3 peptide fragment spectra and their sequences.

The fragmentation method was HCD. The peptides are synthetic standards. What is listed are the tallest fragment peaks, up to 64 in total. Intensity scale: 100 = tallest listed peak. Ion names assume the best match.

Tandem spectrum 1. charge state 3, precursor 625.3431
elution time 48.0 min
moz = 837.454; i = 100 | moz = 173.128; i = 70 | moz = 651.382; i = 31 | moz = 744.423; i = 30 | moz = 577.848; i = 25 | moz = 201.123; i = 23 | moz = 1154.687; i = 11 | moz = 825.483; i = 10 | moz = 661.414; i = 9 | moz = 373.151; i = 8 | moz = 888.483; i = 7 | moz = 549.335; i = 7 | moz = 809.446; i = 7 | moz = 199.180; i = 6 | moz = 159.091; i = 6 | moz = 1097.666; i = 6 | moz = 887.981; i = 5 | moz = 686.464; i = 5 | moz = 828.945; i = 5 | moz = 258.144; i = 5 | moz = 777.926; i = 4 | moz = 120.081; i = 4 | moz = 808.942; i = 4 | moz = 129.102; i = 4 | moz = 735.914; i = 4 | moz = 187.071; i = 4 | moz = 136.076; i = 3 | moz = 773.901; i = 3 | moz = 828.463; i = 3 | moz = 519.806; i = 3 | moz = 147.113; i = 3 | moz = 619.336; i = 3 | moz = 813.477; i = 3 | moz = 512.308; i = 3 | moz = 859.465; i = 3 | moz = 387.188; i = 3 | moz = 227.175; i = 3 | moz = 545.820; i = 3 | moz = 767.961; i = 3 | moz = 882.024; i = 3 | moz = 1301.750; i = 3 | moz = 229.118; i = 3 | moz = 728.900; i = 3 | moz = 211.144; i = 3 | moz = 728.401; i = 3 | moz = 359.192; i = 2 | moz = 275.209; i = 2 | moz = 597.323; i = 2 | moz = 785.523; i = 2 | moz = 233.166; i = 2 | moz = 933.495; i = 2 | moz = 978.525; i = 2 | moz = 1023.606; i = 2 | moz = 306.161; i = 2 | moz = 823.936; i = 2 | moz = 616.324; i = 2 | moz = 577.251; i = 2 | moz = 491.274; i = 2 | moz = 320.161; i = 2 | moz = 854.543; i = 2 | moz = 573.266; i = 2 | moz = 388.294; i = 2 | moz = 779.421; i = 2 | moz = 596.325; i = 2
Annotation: 147.11 is y1 +K, 275.21 is y2 +K, 388.29 is y3 +L, 785.52 is y7, 1097.67 is y10 +PNT, 549.34 is y10++, 1154.69 is y11 +G, 577.85 is y11++, 1301.75 is y12 +F, 651.38 is y12++, 744.42 is y13++ +W, 808.94 is y14++ +E, 837.45 is y15++ +G, 201.12 is b2 +SI, 258.14 is b3 +G, 387.19 is b4 +E, 573.27 is b5 +W, 129.10 is y1-H2O, 735.91 is y13-NH3++, 828.95 is y15-NH3++, 173.13 is a2, 359.19 is a4, 619.34 is prec-H2O+++, 187.07 is int. GE, 373.15 is int. GEW, 120.08 is Imm-F, 159.09 is Imm-W, 809.45 is y14++ isotope
Plausible peptides:
#1 SIGEWFGPNTVAQVLKK (secure)
Cleavages seen: 10 of 16; Stretches of unproven order: S1-I2, P8-T10, V11-V14

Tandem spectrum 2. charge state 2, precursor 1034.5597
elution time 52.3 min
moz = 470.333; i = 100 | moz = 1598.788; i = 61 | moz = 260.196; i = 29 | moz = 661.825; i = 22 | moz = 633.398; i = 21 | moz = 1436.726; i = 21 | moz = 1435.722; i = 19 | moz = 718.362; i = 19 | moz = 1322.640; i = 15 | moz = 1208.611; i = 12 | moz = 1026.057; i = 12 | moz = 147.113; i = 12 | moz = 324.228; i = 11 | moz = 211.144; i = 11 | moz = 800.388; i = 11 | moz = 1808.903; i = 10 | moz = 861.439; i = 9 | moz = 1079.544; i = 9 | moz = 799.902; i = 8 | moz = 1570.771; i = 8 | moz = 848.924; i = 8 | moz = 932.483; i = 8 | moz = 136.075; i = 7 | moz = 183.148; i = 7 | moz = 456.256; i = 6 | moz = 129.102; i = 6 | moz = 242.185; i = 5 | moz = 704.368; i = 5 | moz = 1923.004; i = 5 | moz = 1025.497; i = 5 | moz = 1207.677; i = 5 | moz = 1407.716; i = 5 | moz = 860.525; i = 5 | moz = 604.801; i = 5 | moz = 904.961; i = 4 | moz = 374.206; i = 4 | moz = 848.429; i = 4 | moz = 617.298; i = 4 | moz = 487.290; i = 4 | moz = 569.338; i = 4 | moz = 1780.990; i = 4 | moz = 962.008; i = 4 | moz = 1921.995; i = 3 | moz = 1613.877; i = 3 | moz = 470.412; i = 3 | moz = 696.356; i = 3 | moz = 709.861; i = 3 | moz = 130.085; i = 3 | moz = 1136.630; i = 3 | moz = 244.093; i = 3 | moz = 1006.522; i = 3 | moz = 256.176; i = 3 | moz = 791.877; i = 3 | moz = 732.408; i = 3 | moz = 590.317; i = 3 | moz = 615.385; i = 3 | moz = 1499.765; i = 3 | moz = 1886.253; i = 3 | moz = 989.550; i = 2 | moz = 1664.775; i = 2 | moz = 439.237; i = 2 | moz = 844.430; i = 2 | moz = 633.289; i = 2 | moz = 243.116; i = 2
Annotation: 147.11 is y1 +K, 260.20 is y2 +L, 470.33 is y4 +PI, 633.40 is y5 +Y, 860.53 is y7 +NI, 989.55 is y8 +E, 1136.63 is y9 +F, 1207.68 is y10 +A, 1499.77 is y12 +YE, 256.18 is b2 +VR, 456.26 is b4 +AE, 569.34 is b5 +I, 732.41 is b6 +Y, 861.44 is b7 +E, 932.48 is b8 +A, 1079.54 is b9 +F, 1208.61 is b10 +E, 604.80 is b10++, 1322.64 is b11 +N, 661.83 is b11++, 1435.72 is b12 +I, 718.36 is b12++, 1598.79 is b13 +Y, 799.90 is b13++, 848.43 is b14++ +P, 1808.90 is b15 +I, 904.96 is b15++, 1922.00 is b16 +L, 129.10 is y1-H2O, 130.09 is y1-NH3, 242.19 is y2-H2O, 439.24 is b4-NH3, 844.43 is b7-NH3, 709.86 is b12-NH3++, 1026.06 is prec-NH3++, 183.15 is int. PI-CO, 211.14 is int. PI, 244.09 is int. EN, 324.23 is int. PIL, 374.21 is int. IYP, 487.29 is int. IYPI, 136.08 is Imm-Y, 848.92 is b14++ isotope, 1436.73 is b12 isotope, 1923.00 is b16 isotope
Plausible peptides:
#1 VRAEIYEAFENIYPILK (secure)
Cleavages seen: 14 of 16; Stretches of unproven order: V1-R2, A3-E4

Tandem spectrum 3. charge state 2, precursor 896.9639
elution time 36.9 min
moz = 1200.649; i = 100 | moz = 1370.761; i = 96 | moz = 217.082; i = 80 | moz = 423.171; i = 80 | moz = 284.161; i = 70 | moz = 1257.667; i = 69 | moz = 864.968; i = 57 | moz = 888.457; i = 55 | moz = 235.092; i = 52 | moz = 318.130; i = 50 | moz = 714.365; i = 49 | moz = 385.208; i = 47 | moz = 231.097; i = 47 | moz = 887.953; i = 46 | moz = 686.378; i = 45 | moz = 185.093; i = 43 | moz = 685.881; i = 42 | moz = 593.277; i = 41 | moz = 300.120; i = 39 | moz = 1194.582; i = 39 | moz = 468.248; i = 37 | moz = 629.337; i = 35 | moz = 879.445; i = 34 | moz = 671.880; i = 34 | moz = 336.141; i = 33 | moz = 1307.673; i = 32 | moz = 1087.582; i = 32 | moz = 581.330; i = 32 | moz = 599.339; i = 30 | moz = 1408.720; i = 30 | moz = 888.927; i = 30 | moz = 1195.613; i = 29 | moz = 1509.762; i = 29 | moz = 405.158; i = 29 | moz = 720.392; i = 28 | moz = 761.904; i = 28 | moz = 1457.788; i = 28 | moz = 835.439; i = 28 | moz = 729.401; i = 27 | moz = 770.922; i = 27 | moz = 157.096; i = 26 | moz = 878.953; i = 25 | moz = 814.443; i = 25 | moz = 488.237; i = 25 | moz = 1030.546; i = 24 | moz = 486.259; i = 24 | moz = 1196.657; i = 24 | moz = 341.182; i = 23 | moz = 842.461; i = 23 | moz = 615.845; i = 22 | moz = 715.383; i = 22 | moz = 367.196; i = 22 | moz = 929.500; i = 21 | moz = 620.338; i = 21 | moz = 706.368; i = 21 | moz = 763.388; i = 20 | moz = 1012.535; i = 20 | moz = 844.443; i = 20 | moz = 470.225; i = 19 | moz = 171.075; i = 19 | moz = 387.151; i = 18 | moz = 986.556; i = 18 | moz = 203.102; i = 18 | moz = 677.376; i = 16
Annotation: 235.09 is y2 +ES, 336.14 is y3 +T, 423.17 is y4 +S, 593.28 is y6 +GI, 706.37 is y7 +I, 763.39 is y8 +G, 1194.58 is y12, 1307.67 is y13 +L, 1408.72 is y14 +T, 1509.76 is y15 +T, 185.09 is b2 +SP, 284.16 is b3 +V, 385.21 is b4 +T, 486.26 is b5 +T, 599.34 is b6 +L, 714.37 is b7 +D, 842.46 is b8 +K, 929.50 is b9 +S, 1030.55 is b10 +T, 1087.58 is b11 +G, 1200.65 is b12 +I, 1257.67 is b13 +G, 629.34 is b13++, 1370.76 is b14 +I, 685.88 is b14++, 1457.79 is b15 +S, 729.40 is b15++, 844.44 is b17++ +TE, 217.08 is y2-H2O, 318.13 is y3-H2O, 405.16 is y4-H2O, 367.20 is b4-H2O, 468.25 is b5-H2O, 581.33 is b6-H2O, 1012.54 is b10-H2O, 620.34 is b13-H2O++, 677.38 is b14-NH3++, 720.39 is b15-H2O++, 770.92 is b16-H2O++, 835.44 is b17-H2O++, 157.10 is a2, 686.38 is a7, 887.95 is prec-H2O++, 888.46 is prec-NH3++, 203.10 is int. TT, 231.10 is int. TE
Plausible peptides:
#1 SPVTTLDKSTGIGISTES (secure)
Cleavages seen: 16 of 17; Stretches of unproven order: S1-P2